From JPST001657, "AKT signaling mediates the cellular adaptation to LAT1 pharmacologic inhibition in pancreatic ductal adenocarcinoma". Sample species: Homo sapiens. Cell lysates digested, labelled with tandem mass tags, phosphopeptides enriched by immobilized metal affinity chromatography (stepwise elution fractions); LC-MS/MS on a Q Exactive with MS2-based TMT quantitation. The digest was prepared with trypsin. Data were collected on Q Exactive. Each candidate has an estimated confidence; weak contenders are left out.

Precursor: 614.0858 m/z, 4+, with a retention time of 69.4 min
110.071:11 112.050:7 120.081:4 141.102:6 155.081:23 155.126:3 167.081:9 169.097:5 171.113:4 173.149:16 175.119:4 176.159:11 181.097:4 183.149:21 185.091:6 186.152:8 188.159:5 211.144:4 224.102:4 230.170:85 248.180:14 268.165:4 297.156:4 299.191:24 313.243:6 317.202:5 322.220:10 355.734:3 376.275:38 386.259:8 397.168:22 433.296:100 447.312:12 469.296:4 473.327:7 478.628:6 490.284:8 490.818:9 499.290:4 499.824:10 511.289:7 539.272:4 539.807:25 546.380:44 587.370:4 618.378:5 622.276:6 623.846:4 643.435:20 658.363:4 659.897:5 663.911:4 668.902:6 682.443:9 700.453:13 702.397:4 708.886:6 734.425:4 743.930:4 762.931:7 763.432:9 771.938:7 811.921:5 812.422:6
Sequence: [TMT6plex]-S[Phospho]PQVK[TMT6plex]PASTMGMGPLGK[TMT6plex], very strong
Modified residues: a TMT 6/10/11-plex tag on the N-terminus, phosphorylation on S1, a TMT 6/10/11-plex tag on K5 and a TMT 6/10/11-plex tag on K17; Molecular formula: C96[13C]12H185N23[15N]3O31PS2; Mass error: -2.1 ppm; Backbone bonds with an ion: 10 of 16; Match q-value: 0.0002; From protein: Treacle protein (TCOF1, Q13428); Location: 503-519; Residues the ladder does not order: P2-Q3, V4-K5, P6-A7, S8-G11
Ions assigned:
m/z 141.102: int PA-CO
m/z 155.081: int GP
m/z 169.097: int PA
m/z 171.113: int LG
m/z 183.149: int PL-CO
m/z 211.144: int PL
m/z 230.170: tag ion
m/z 268.165: int GPL
m/z 322.220: y4^2+
m/z 376.275: y1
m/z 397.168: b1
m/z 433.296: y2
m/z 490.818: b5-H3PO4^2+
m/z 539.807: b5^2+
m/z 546.380: y3
m/z 618.378: b8-H3PO4^2+
m/z 622.276: b3
m/z 623.846: b7^2+
m/z 643.435: y4
m/z 658.363: b8-H2O^2+
m/z 668.902: b9-H3PO4^2+
m/z 682.443: int PQVK[TMT6plex]
m/z 700.453: y5
m/z 708.886: b9-H2O^2+
m/z 734.425: b10-H3PO4^2+
m/z 762.931: b11-H3PO4^2+
m/z 763.432: b11-H3PO4^2+ iso1
m/z 811.921: b11^2+
m/z 812.422: b11^2+ iso1